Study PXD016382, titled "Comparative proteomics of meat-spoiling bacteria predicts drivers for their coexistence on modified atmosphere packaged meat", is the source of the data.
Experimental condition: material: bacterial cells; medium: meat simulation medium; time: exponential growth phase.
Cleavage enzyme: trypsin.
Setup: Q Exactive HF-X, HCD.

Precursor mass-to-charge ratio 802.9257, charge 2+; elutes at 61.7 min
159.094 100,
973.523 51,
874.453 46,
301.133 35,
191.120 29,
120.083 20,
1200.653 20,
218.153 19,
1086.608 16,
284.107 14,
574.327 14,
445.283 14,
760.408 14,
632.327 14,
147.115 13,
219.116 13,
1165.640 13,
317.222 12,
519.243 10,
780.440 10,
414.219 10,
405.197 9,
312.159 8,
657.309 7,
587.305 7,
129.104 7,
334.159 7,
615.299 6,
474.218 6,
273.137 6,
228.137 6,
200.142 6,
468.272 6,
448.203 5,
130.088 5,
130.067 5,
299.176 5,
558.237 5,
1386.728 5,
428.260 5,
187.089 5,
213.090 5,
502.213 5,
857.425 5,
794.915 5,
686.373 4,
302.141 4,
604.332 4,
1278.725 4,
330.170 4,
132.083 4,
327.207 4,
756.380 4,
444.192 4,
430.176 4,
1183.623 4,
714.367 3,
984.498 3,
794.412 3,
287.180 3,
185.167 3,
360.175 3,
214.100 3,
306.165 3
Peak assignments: 147.115 y1 +K, 218.153 y2 +A, 317.222 y3 +V, 445.283 y4 +Q, 574.327 y5 +E, 760.408 y6 +W, 874.453 y7 +N, 973.523 y8 +V, 1086.608 y9 +L, 1200.653 y10 +N, 1386.728 y11 +W, 219.116 b2 +AF, 405.197 b3 +W, 519.243 b4 +N, 632.327 b5 +L, 129.104 y1-H2O, 130.088 y1-NH3, 200.142 y2-H2O, 428.260 y4-NH3, 857.425 y7-NH3, 1183.623 y10-NH3, 502.213 b4-NH3, 615.299 b5-NH3, 714.367 b6-NH3, 191.120 a2, 604.332 a5, 794.412 prec-NH3 2+, 228.137 NL internal, 273.137 WN-CO internal, 299.176 QVA internal, 301.133 WN internal, 306.165 FW-CO internal, 327.207 NLV internal, 334.159 FW internal, 414.219 WNL internal, 430.176 NWE internal, 444.192 WEQ internal, 448.203 FWN internal, 558.237 NWEQ internal, 120.083 imm. F, 159.094 imm. W, 794.915 prec-NH3 2+ iso1
Call: AFWNLVNWEQVAK
Match confidence: 99%
Formula: C77H109N19O19
Bonds covered: 11 of 12
Species: Carnobacterium maltaromaticum
Measured neutral mass: 1603.837 Da